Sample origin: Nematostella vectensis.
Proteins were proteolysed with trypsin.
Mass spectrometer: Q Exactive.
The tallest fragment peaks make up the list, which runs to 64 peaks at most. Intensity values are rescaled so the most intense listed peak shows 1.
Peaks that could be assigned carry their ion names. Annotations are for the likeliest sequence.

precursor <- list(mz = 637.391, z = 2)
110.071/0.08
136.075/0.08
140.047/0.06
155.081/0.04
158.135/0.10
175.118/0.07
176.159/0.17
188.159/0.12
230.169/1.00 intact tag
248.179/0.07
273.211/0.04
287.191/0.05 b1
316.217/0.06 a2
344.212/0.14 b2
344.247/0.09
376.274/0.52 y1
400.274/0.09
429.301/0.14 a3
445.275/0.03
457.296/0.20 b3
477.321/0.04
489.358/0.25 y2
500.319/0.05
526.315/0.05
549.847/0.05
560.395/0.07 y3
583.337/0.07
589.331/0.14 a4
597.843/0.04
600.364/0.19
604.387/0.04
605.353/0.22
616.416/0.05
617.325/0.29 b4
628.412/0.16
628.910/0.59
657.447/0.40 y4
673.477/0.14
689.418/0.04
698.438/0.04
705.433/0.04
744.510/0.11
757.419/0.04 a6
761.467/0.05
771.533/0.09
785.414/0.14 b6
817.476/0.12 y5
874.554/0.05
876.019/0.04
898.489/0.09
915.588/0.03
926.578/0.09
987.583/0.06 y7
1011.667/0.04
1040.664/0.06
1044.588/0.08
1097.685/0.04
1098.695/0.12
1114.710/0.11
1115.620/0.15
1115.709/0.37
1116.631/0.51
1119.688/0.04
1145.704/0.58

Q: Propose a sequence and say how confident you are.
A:
1. (+229.16)-GGLC(+57.02)PALK(+229.16)	almost certain

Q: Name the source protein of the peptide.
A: RUN and TBC1 domain-containing protein 3 (NEMVEDRAFT_v1g191391, A7SMP1), residues 543 to 550 (shared; other genes: 1).

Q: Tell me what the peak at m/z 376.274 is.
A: Peak m/z 376.274 -> y1: the last residue (K), charge 1+.

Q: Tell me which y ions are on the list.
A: y1, y2, y3, y4, y5 and y7.

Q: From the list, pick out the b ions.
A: b1, b2, b3, b4 and b6.